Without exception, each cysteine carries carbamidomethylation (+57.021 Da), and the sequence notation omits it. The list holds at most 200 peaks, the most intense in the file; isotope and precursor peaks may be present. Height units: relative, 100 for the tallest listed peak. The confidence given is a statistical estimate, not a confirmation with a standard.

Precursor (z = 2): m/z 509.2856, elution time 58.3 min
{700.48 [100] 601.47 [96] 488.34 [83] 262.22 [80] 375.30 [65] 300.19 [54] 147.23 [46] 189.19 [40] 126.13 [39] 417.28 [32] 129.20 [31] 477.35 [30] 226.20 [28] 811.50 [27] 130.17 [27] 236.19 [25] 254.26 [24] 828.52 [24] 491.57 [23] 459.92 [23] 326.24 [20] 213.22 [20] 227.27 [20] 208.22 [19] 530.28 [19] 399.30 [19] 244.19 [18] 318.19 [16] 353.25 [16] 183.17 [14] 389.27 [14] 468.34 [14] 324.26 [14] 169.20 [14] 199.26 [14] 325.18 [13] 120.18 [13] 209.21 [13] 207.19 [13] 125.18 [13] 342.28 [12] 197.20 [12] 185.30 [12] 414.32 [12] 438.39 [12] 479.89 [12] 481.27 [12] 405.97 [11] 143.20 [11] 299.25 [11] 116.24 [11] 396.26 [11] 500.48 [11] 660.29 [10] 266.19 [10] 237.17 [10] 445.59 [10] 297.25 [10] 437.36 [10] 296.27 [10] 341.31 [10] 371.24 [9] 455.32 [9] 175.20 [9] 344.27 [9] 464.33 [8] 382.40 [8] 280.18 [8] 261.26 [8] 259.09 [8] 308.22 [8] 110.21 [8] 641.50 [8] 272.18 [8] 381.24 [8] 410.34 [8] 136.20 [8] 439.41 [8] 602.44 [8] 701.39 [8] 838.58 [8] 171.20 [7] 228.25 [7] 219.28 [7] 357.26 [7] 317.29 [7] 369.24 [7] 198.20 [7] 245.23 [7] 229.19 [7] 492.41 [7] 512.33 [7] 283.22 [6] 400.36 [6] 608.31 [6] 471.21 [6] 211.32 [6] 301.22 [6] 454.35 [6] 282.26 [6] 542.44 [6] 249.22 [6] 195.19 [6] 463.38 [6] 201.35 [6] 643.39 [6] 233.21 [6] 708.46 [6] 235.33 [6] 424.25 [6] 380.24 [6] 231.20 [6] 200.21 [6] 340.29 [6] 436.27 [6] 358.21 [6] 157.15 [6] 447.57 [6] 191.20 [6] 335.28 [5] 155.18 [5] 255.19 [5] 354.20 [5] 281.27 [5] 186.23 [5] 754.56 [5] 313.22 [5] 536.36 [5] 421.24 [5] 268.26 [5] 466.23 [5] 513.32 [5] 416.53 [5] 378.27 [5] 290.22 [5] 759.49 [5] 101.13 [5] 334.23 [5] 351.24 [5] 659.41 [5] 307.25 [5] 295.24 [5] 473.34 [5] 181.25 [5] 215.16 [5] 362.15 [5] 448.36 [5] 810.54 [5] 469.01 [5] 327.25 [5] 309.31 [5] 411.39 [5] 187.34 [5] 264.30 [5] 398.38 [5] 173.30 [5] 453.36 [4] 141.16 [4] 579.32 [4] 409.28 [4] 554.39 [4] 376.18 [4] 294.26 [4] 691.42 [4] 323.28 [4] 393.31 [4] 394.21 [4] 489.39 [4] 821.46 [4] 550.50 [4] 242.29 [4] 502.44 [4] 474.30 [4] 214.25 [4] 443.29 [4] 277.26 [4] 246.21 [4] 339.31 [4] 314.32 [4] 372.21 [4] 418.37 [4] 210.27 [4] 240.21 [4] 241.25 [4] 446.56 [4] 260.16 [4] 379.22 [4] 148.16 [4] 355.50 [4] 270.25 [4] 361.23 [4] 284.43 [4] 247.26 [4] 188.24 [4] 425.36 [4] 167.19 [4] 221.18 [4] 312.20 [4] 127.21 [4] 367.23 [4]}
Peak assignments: 147.23: y1 +K, 262.22: y2 +D, 375.30: y3 +L, 488.34: y4 +L, 601.47: y5 +I, 700.48: y6 +V, 828.52: y7 +Q, 318.19: b2 +(+42.01)-M(+15.99)Q, 417.28: b3 +V, 530.28: b4 +I, 643.39: b5 +L, 129.20: y1-H2O, 244.19: y2-H2O, 300.19: b2-H2O, 399.30: b3-H2O, 512.33: b4-H2O, 290.22: a2, 389.27: a3, 500.48: precursor-H2O(2+), 376.18: y3+i, 418.37: b3+i, 489.39: y4+i, 602.44: y5+i, 701.39: y6+i
Top candidate: (+42.01)-M(+15.99)QVILLDK
Match confidence: 0.99
PTMs: acetylation on the N-terminus and oxidation on M1
Formula: C45H80N10O14S
Precursor error: -1.0 ppm
Intensity explained: 34%
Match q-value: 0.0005
Residues the ladder does not order: none

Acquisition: The sample material stems from Salmonella phage SPN3US. Proteins were proteolysed with trypsin. The mass spectrometer used for acquisition was Orbitrap Fusion Lumos. Expect fragment mass errors of up to 0.5 m/z.